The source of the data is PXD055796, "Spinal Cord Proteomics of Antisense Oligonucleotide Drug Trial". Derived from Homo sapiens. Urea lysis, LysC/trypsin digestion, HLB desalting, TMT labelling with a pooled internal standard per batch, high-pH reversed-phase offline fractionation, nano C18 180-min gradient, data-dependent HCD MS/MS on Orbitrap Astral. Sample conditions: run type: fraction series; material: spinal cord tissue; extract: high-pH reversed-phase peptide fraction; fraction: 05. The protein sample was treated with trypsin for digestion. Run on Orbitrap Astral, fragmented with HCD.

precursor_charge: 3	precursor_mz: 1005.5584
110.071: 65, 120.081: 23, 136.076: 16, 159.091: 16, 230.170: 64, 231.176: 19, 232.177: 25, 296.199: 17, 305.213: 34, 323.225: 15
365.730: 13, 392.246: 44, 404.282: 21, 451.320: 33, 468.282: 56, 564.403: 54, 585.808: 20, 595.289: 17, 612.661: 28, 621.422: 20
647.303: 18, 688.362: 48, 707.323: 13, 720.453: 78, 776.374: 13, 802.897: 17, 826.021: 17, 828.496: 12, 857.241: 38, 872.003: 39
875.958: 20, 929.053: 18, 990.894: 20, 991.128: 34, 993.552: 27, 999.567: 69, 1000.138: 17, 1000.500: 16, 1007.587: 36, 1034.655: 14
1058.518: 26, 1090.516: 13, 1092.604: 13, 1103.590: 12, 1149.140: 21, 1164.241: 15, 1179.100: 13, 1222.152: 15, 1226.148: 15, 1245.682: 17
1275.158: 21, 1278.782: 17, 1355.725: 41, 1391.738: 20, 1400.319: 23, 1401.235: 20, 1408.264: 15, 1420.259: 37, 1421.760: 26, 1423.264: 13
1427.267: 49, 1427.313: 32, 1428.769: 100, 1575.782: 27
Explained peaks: y8++ (720.45), prec-H2O+++ (999.57), b1+ (468.28), y2+ (564.40), b3+ (688.36), y11++ (872.00), y7+ (1007.59), cleaved tag (305.21), y1+ (451.32), b13+ (1575.78), b8+ (1058.52), y3+ (621.42), y19++ (1245.68), Imm-Y (136.08), b19++ (1226.15), y10++ (828.50)
Rank 1: (tmtpro)-YGYGQGAGTLSTDK(tmtpro)GESLGIK(tmtpro)
Reliability: very high, 99%
Intensity explained: 33%
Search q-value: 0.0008
Species: Homo sapiens
Termini: one end was not made by the enzyme